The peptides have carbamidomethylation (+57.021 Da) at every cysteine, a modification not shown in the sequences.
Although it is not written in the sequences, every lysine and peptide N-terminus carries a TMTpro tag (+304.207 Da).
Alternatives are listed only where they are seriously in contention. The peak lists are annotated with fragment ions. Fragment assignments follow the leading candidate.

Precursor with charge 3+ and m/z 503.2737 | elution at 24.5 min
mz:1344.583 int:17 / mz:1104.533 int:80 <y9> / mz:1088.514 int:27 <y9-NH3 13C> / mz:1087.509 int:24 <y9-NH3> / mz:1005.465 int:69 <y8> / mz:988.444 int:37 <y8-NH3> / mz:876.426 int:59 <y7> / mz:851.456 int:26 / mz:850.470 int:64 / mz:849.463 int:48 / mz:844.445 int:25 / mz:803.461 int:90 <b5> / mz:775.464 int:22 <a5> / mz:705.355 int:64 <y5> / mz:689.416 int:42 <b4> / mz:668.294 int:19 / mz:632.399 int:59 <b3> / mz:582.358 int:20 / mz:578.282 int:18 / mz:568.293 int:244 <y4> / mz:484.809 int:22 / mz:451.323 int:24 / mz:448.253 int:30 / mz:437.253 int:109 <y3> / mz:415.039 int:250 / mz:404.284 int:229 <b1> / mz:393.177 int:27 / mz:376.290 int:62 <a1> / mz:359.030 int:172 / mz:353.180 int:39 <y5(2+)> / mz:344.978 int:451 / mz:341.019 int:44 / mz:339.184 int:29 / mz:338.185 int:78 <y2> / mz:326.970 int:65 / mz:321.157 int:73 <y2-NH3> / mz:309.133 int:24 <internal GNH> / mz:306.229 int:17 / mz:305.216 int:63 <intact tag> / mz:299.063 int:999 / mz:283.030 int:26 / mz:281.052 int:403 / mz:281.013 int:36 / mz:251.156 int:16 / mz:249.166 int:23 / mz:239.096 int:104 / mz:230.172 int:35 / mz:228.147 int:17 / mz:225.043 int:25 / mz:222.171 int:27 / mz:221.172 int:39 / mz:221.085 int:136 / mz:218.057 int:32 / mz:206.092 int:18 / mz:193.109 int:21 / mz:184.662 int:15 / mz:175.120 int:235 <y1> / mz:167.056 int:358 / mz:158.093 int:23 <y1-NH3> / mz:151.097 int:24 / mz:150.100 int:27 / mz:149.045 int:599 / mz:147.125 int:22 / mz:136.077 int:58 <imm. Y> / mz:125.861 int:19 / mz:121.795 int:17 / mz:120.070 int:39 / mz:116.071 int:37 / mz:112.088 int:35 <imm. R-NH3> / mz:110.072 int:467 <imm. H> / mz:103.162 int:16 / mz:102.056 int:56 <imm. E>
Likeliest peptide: VVEGNHMVYR
Est. probability: 99%
Competing matches: none in contention
Formula: C60[13C]7H107N17[15N]2O18S
Error: +3.6 ppm
From protein: Cytohesin-2 (Cyth2, P63034)
Taxon: Mus musculus

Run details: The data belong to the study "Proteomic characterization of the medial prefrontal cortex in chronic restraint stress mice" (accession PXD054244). Taxon: Mus musculus. Sample conditions: material: medial prefrontal cortex. Enzyme used for proteolysis: trypsin. Mass spectrometer used: Orbitrap Fusion Lumos.